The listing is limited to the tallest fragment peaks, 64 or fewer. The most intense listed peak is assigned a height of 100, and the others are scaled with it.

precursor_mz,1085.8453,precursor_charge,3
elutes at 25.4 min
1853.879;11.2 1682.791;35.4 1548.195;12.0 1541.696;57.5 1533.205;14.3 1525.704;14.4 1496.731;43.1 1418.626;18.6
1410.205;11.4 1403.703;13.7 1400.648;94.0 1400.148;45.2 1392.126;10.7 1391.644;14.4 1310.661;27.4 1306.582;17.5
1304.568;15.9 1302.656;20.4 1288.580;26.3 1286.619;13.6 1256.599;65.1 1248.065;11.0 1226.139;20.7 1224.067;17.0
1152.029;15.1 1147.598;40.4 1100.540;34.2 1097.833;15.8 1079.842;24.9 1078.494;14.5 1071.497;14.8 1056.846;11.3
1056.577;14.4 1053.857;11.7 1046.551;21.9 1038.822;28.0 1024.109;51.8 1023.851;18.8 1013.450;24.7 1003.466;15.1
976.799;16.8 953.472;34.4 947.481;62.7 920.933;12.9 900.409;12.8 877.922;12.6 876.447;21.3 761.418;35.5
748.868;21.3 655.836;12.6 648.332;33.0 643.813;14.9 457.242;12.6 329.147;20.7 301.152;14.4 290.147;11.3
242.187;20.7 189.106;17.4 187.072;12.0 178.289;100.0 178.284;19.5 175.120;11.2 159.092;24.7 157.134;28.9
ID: AAGEKPENGVFWESAGEGEYTVADITKEDR 99%
Molecular formula: C141H211N37O52
Calculated mass: 3254.5004 Da
Error: +4.2 ppm
Intensity explained: 51%
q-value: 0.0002
Protein: Chaperone protein HtpG (htpG, P0A6Z5)
Taxon: Escherichia coli
Precursor neutral mass: 3254.514 Da
Residues whose order the peaks leave open: A1-E4, P6-V10, S14-A15, G16-E17, G18-E19, T26-E28
Explained peaks: immonium W 159.092; y1 175.120; internal GE 187.072; y2 290.147; a4 301.152; b4 329.147; b5 457.242; b12^2+ 643.813; y5 648.332; y11^2+ 655.836; y13^2+ 748.868; y6 761.418; y7 876.447; b18-17^2+ 900.409; y17^2+ 920.933; y8 947.481; b10 953.472; y9 1046.551; y19^2+ 1078.494; precursor-18^3+ 1079.842; b11 1100.540; y10 1147.598; y20^2+ 1152.029; b24^2+ 1248.065; b12 1286.619; y11 1310.661; y25-17^2+ 1391.644; y25^2+ 1400.148; y25^2+ M+1 1400.648; y13 1496.731; y15 1682.791

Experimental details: Source species: Escherichia coli. Sample details: fraction: peptide SEC fraction 6. Protein digestion was performed with trypsin. Spectra were acquired by HCD fragmentation; the instrument was Orbitrap Fusion Lumos.